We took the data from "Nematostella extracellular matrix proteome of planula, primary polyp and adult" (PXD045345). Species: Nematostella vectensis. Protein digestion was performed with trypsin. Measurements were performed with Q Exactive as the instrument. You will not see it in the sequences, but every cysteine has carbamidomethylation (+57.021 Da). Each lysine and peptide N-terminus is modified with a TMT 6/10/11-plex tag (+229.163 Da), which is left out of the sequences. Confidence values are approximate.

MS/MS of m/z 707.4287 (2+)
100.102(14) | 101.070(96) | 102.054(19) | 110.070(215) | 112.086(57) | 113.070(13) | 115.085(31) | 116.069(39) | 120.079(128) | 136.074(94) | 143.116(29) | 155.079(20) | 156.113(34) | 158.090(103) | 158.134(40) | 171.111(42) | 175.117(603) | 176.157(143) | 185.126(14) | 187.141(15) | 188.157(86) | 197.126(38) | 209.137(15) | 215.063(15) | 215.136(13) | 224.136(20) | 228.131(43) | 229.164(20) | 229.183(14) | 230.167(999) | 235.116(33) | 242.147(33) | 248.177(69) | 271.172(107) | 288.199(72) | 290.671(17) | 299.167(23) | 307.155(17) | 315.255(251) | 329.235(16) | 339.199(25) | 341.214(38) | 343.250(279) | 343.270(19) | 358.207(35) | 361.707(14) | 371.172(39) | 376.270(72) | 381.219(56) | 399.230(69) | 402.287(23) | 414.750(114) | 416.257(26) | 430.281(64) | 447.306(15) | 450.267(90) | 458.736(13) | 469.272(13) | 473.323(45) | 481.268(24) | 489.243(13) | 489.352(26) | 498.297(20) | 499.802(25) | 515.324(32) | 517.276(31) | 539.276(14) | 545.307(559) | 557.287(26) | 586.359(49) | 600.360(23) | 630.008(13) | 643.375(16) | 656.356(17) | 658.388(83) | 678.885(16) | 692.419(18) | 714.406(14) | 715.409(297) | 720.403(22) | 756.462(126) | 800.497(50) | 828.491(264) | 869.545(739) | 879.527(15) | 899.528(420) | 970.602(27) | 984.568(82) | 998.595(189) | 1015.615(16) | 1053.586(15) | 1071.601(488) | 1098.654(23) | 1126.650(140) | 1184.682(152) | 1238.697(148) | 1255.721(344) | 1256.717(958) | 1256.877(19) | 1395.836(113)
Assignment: ISDLGLAVQIR
Confidence: firm
Other candidates: -
Elemental formula: C60[13C]4H113N16[15N]O18
Monoisotopic mass: 1412.8554 Da
Explained intensity: 63%
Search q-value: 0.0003
From protein: G protein-coupled receptor kinase (NEMVEDRAFT_v1g179295, A7RLB8)
Species: Nematostella vectensis
Order not fixed by the main ion series: none
Explained peaks: y1 = 175.117, y2 = 288.199, y3 = 416.257, y4 = 515.324, y5 = 586.359, y7 = 756.462, y8 = 869.545, y9 = 984.568, y10 = 1071.601, b1 = 343.250, b2 = 430.281, b3 = 545.307, b4 = 658.388, b5 = 715.409, b6 = 828.491, b7 = 899.528, b8 = 998.595, b9 = 1126.650, y1-NH3 = 158.090, y2-NH3 = 271.172, y3-NH3 = 399.230, y4-NH3 = 498.297, y10-H2O = 1053.586, a1 = 315.255, a2 = 402.287, a6 = 800.497, a8 = 970.602, a9 = 1098.654, int(LG-CO) = 143.116, int(LG) = 171.111, int(LA) = 185.126, int(VQ) = 228.131, int(QI) = 242.147, int(AVQ) = 299.167, int(VQI) = 341.214, imm(Q) = 101.070, imm(R-NH3) = 112.086, intact tag = 230.167